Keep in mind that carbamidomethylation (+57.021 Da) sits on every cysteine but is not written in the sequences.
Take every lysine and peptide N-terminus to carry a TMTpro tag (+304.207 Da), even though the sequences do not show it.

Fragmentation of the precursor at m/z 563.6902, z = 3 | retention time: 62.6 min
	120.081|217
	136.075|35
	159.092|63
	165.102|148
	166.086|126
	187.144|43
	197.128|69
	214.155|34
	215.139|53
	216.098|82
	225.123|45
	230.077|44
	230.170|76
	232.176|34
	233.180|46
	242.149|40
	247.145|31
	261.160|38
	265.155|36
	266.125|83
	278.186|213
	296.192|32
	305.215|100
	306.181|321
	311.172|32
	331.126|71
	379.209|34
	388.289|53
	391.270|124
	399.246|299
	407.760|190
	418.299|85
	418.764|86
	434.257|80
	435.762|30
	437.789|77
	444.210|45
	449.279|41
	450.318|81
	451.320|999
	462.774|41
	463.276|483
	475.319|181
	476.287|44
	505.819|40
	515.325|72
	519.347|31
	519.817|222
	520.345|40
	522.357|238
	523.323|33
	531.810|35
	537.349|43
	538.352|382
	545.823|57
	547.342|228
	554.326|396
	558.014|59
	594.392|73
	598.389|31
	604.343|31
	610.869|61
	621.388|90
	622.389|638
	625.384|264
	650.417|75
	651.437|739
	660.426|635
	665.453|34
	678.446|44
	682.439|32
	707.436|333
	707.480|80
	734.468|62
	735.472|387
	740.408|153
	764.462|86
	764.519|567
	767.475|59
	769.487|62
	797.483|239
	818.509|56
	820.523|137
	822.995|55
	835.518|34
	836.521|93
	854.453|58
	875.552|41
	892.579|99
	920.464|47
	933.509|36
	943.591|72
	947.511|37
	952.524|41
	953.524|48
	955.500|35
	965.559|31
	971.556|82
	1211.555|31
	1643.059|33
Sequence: EIIHQLSIK
P(correct): 0.75
Next best: EIIHQLISK (0.25)
Observed mass: 1688.049 Da
Matched peaks for the leading candidate:
451.320	y1
651.437	y3
764.519	y4
892.579	y5
515.325	y6²⁺
434.257	b1
547.342	b2
660.426	b3
797.483	b4
399.246	b4²⁺
463.276	b5²⁺
519.817	b6²⁺
875.552	y5-NH3
437.789	y5-H2O²⁺
554.326	b7-H2O²⁺
610.869	b8-H2O²⁺
519.347	a2
769.487	a4
558.014	precursor-NH3³⁺
214.155	int. QL-CO
242.149	int. QL
266.125	int. HQ
379.209	int. IHQ
305.215	intact tag

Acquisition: Organism(s): Mus musculus. Sample conditions: extract: streptavidin-enriched biotinylated proteins; fraction: fraction 9. Digestion enzyme: trypsin. Fragmentation = HCD.